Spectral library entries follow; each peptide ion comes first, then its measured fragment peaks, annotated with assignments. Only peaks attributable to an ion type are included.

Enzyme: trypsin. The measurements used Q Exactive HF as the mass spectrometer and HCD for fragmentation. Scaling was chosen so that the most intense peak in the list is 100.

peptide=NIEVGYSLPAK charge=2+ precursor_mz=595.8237
moz:129.10, ab:5.8, label:y1-H2O
moz:136.08, ab:7.7, label:imm Y
moz:141.10, ab:8.4, label:internal PA-CO
moz:147.11, ab:11.1, label:y1
moz:169.10, ab:4.3, label:internal PA
moz:200.14, ab:100.0, label:a2
moz:201.12, ab:5.7, label:y2-NH3
moz:211.11, ab:4.2, label:b2-NH3
moz:215.14, ab:3.8, label:internal IE-CO
moz:218.15, ab:5.0, label:y2
moz:228.13, ab:31.7, label:b2
moz:243.13, ab:4.1, label:internal IE
moz:297.19, ab:4.4, label:y3-H2O
moz:308.12, ab:4.0, label:internal GYS
moz:315.20, ab:59.8, label:y3
moz:340.15, ab:2.9, label:b3-NH3
moz:357.18, ab:17.3, label:b3
moz:428.29, ab:6.3, label:y4
moz:515.32, ab:7.2, label:y5
moz:660.37, ab:3.3, label:y6-H2O
moz:678.38, ab:4.4, label:y6
moz:735.40, ab:27.0, label:y7
moz:834.47, ab:18.9, label:y8
moz:945.50, ab:6.6, label:y9-H2O
moz:963.51, ab:33.2, label:y9
Confidence: very strong

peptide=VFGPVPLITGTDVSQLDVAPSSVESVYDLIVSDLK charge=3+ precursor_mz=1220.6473
moz:120.08, ab:12.1, label:imm F
moz:216.10, ab:16.2, label:internal SQ
moz:260.20, ab:17.8, label:y2
moz:357.18, ab:13.0, label:internal QLD
moz:401.22, ab:22.8, label:b4
moz:444.21, ab:16.9, label:internal SQLD
moz:462.25, ab:35.0, label:y4
moz:500.30, ab:47.8, label:b5
moz:561.33, ab:26.3, label:y5
moz:674.41, ab:18.6, label:y6
moz:710.42, ab:21.9, label:b7
moz:787.49, ab:15.6, label:y7
moz:823.51, ab:40.0, label:b8
moz:875.96, ab:24.5, label:y16^2
moz:902.51, ab:19.0, label:y8
moz:924.55, ab:14.4, label:b9
moz:1065.58, ab:47.6, label:y9
moz:1164.65, ab:14.0, label:y10
moz:1197.65, ab:24.5, label:b12
moz:1251.68, ab:28.2, label:y11
moz:1296.73, ab:23.2, label:b13
moz:1380.72, ab:45.8, label:y12
moz:1511.82, ab:11.8, label:b15
moz:1750.92, ab:100.0, label:y16
moz:1821.94, ab:33.2, label:y17
moz:1910.06, ab:12.3, label:b19
Confidence: very strong

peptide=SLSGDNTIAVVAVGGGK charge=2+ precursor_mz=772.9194
moz:129.10, ab:16.9, label:y1-H2O
moz:130.09, ab:6.4, label:y1-NH3
moz:147.11, ab:13.3, label:y1
moz:157.13, ab:10.8, label:internal IA-CO
moz:173.13, ab:100.0, label:a2
moz:185.13, ab:9.5, label:internal IA
moz:201.12, ab:41.9, label:b2
moz:204.13, ab:6.3, label:y2
moz:216.10, ab:6.8, label:internal NT
moz:260.09, ab:10.3, label:internal SGD
moz:261.16, ab:9.3, label:y3
moz:270.18, ab:5.9, label:internal AVV
moz:288.16, ab:8.1, label:b3
moz:318.18, ab:56.4, label:y4
moz:341.22, ab:9.1, label:internal AVVA
moz:374.13, ab:7.4, label:internal SGDN
moz:417.25, ab:25.5, label:y5
moz:488.28, ab:42.9, label:y6
moz:587.35, ab:41.7, label:y7
moz:657.28, ab:10.8, label:b7-H2O
moz:675.29, ab:5.9, label:b7
moz:686.42, ab:32.1, label:y8
moz:757.46, ab:95.5, label:y9
moz:870.54, ab:43.0, label:y10
moz:971.59, ab:20.6, label:y11
moz:1085.63, ab:14.5, label:y12
moz:1200.66, ab:6.8, label:y13
moz:1257.68, ab:14.6, label:y14
moz:1344.71, ab:20.8, label:y15
Confidence: very strong

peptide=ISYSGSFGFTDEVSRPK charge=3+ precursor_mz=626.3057
moz:120.08, ab:78.1, label:imm F
moz:129.10, ab:40.8, label:y1-H2O
moz:136.08, ab:100.0, label:imm Y
moz:147.11, ab:13.4, label:y1
moz:173.13, ab:34.4, label:a2
moz:183.11, ab:26.6, label:b2-H2O
moz:201.12, ab:65.5, label:b2
moz:223.11, ab:25.4, label:internal SY-CO
moz:229.12, ab:19.7, label:internal EV
moz:249.12, ab:35.0, label:internal FT
moz:251.10, ab:15.1, label:internal SY
moz:586.37, ab:12.8, label:y5
moz:713.85, ab:12.0, label:y13^2
moz:715.41, ab:14.1, label:y6
moz:757.37, ab:22.4, label:y14^2
moz:882.41, ab:15.6, label:y16^2
moz:931.48, ab:36.5, label:y8
moz:1078.55, ab:18.1, label:y9
moz:1135.57, ab:44.0, label:y10
moz:1282.64, ab:14.1, label:y11
Confidence: very strong